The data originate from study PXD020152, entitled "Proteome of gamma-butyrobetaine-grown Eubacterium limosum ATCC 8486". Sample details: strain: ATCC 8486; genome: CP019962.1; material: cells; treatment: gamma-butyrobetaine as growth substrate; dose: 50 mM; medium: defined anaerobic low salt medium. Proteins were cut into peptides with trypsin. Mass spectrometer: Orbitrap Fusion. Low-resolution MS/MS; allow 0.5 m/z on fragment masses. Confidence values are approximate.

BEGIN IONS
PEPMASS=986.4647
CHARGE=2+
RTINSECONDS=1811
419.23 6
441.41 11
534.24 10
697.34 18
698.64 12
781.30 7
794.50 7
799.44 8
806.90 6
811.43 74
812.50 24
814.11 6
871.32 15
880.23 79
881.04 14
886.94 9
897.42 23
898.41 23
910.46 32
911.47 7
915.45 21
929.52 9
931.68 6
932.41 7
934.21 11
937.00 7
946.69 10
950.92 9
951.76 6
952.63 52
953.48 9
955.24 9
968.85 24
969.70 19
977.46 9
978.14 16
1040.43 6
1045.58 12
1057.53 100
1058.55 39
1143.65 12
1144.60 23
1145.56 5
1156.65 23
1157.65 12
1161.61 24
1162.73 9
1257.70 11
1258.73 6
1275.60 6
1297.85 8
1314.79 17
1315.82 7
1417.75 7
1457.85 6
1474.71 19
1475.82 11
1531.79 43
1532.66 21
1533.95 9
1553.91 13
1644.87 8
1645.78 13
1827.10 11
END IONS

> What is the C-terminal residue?
Lysine, symbol K.

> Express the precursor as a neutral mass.
1970.915 Da. Working: subtract the proton mass 1.00728 from the m/z, then multiply by 2.

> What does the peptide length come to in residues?
It has 18 residues.

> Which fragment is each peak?
419.23 y4; 441.41 b4; 534.24 y5; 697.34 y6 or b7-18; 794.50 y7-17; 799.44 b8-17; 811.43 y7; 812.50 y7 iso1; 814.11 y15-18^2+; 880.23 y16^2+; 897.42 b9-18; 898.41 b9-17; 910.46 y8; 911.47 y8 iso1; 915.45 b9; 929.52 y17^2+; 977.46 precursor-18^2+; 1040.43 y9-17; 1045.58 b10-17; 1057.53 y9; 1058.55 y9 iso1; 1143.65 b11-18; 1144.60 b11-17; 1145.56 b11-17 iso1; 1156.65 y10; 1157.65 y10 iso1; 1161.61 b11; 1162.73 b11 iso1; 1257.70 y11; 1275.60 b12; 1314.79 y12; 1315.82 y12 iso1; 1474.71 y13; 1475.82 y13 iso1; 1531.79 y14; 1532.66 y14 iso1; 1644.87 y15

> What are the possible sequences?
NVNLGC[Carbamidomethyl]GTVFVNYDGTNK
Probability: 0.99

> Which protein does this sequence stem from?
Bifunctional protein GlmU (glmU, A0AAC9QTF8), residues 374 to 391.

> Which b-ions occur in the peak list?
b4, b9, b11 and b12.